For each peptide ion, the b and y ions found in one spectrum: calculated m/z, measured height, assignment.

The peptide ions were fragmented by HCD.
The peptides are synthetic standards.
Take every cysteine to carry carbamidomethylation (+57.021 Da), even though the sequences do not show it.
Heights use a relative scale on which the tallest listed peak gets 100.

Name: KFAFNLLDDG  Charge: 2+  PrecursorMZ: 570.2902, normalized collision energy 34
[
191.066; 97 y2
276.171; 8 b2
304.663; 8 b5²⁺
306.093; 26 y3
347.208; 27 b3
361.205; 3 b6²⁺
419.177; 9 y4
494.276; 25 b4
532.261; 2 y5
608.319; 51 b5
721.403; 100 b6
834.487; 21 b7
949.514; 22 b8
]

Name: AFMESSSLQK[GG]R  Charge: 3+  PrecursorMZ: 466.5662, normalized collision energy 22
[
175.119; 3 y1
219.113; 21 b2
273.161; 1 y3²⁺
329.703; 2 y4²⁺
350.153; 1 b3
373.219; 1 y5²⁺
416.735; 3 y6²⁺
417.257; 6 y2
460.251; 15 y7²⁺
524.773; 16 y8²⁺
545.315; 15 y3
590.293; 100 y9²⁺
658.399; 6 y4
663.827; 13 y10²⁺
745.432; 6 y5
832.464; 6 y6
919.496; 14 y7
1048.538; 3 y8
]

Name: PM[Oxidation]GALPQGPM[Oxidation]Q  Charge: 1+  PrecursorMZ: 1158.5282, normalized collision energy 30
[
245.095; 6 b2
302.117; 4 b3
373.154; 11 b4
391.165; 10 y3
448.186; 22 y4
486.238; 13 b5
673.297; 100 y6
711.349; 12 b7
768.371; 6 b8
786.381; 9 y7
]

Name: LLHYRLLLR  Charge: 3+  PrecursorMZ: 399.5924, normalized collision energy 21
[
175.119; 1 y1
227.175; 6 b2
335.740; 1 y5²⁺
342.203; 1 b5²⁺
364.234; 3 b3
417.271; 16 y6²⁺
485.801; 100 y7²⁺
514.371; 1 y4
542.343; 33 y8²⁺
]

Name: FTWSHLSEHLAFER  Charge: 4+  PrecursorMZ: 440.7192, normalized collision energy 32
[
175.119; 21 y1
249.123; 9 b2
304.162; 5 y2
318.179; 2 y5²⁺
386.709; 16 y6²⁺
413.547; 13 y10³⁺
442.558; 11 y11³⁺
451.230; 37 y3
486.238; 1 b12³⁺
494.746; 12 y8²⁺
504.585; 7 y12³⁺
522.267; 100 y4
538.267; 9 y13³⁺
551.288; 22 y9²⁺
563.259; 2 b9²⁺
619.817; 20 y10²⁺
635.351; 49 y5
655.320; 2 b11²⁺
663.333; 39 y11²⁺
756.373; 2 y12²⁺
772.410; 13 y6
901.453; 6 y7
988.485; 32 y8
1101.569; 17 y9
]

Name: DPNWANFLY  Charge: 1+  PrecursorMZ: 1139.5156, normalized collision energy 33
[
213.087; 36 b2
327.130; 100 b3
513.209; 53 b4
584.246; 59 b5
698.289; 20 b6
845.358; 37 b7
]

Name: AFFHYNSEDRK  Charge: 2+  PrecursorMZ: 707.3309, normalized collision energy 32
[
147.113; 2 y1
219.113; 27 b2
303.214; 24 y2
366.181; 4 b3
418.241; 14 y3
456.215; 2 y7²⁺
503.240; 27 b4
524.744; 88 y8²⁺
547.283; 4 y4
598.278; 55 y9²⁺
634.315; 17 y5
666.303; 12 b5
671.812; 12 y10²⁺
748.358; 51 y6
780.346; 4 b6
867.378; 2 b7
911.422; 100 y7
996.421; 2 b8
1048.481; 42 y8
1111.448; 6 b9
1195.549; 14 y9
]

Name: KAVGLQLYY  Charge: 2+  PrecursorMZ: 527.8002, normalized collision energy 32
[
182.081; 67 y1
200.139; 3 b2
299.190; 6 b6²⁺
345.145; 36 y2
356.229; 5 b4
469.313; 17 b5
597.372; 57 b6
710.456; 100 b7
873.519; 29 b8
]

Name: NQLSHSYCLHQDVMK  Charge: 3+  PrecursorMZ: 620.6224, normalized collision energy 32
[
147.113; 56 y1
243.109; 100 b2
278.153; 33 y2
356.193; 20 b3
377.222; 29 y3
379.187; 19 y6²⁺
492.249; 11 y4
515.744; 7 y8²⁺
597.276; 7 y9²⁺
620.307; 65 y5
620.780; 30 b10²⁺
640.792; 23 y10²⁺
709.321; 49 y11²⁺
742.323; 70 b12²⁺
752.837; 83 y12²⁺
757.366; 31 y6
791.857; 30 b13²⁺
809.379; 64 y13²⁺
830.379; 7 b7
870.450; 14 y7
990.410; 11 b8
1030.481; 16 y8
1103.494; 6 b9
1193.544; 20 y9
1280.576; 31 y10
]

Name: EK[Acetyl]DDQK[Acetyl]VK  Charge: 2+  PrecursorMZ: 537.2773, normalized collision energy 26
[
147.113; 40 y1
246.181; 21 y2
300.155; 11 b2
414.690; 1 b6²⁺
415.182; 1 b3
416.287; 23 y3
472.756; 12 y7²⁺
544.345; 16 y4
658.268; 2 b5
659.372; 26 y5
774.399; 100 y6
828.373; 2 b6
927.442; 2 b7
944.505; 1 y7
]

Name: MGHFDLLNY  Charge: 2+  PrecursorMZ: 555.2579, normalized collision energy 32
[
182.081; 53 y1
294.615; 3 b5²⁺
296.124; 27 y2
326.128; 24 b3
351.157; 2 b6²⁺
409.208; 1 y3
473.197; 11 b4
588.224; 48 b5
701.308; 100 b6
814.392; 39 b7
928.435; 11 b8
]

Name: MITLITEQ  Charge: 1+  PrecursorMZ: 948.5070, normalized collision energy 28
[
147.076; 18 y1
245.132; 19 b2
276.119; 13 y2
346.180; 76 b3
377.167; 22 y3
459.264; 100 b4
490.251; 20 y4
572.348; 36 b5
603.335; 5 y5
673.395; 14 b6
704.383; 14 y6
]

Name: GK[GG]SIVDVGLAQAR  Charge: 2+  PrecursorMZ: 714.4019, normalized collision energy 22
[
175.119; 9 y1
246.156; 10 y2
300.167; 58 b2
374.215; 13 y3
387.199; 32 b3
445.252; 22 y4
500.283; 38 b4
558.336; 9 y5
599.351; 48 b5
615.357; 73 y6
685.891; 20 y12²⁺
813.446; 43 b7
829.453; 82 y8
928.521; 87 y9
983.552; 15 b9
1041.605; 38 y10
1054.589; 9 b10
1128.637; 100 y11
1182.648; 6 b11
1253.685; 6 b12
]

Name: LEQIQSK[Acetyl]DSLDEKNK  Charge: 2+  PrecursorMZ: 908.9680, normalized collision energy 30
[
147.113; 4 y1
243.134; 24 b2
261.156; 18 y2
371.193; 100 b3
389.251; 15 y3
484.277; 19 b4
518.293; 27 y4
603.304; 2 y10²⁺
612.335; 7 b5
633.320; 18 y5
667.333; 7 y11²⁺
699.367; 5 b6
714.846; 2 b12²⁺
723.875; 14 y12²⁺
746.404; 8 y6
778.894; 18 b13²⁺
787.905; 17 y13²⁺
833.436; 34 y7
852.426; 14 y14²⁺
869.473; 3 b7
948.463; 29 y8
984.500; 4 b8
1071.532; 1 b9
1118.569; 21 y9
1205.601; 65 y10
1299.643; 5 b11
1333.659; 38 y11
1428.685; 2 b12
1446.743; 26 y12
1556.780; 1 b13
1574.802; 4 y13
]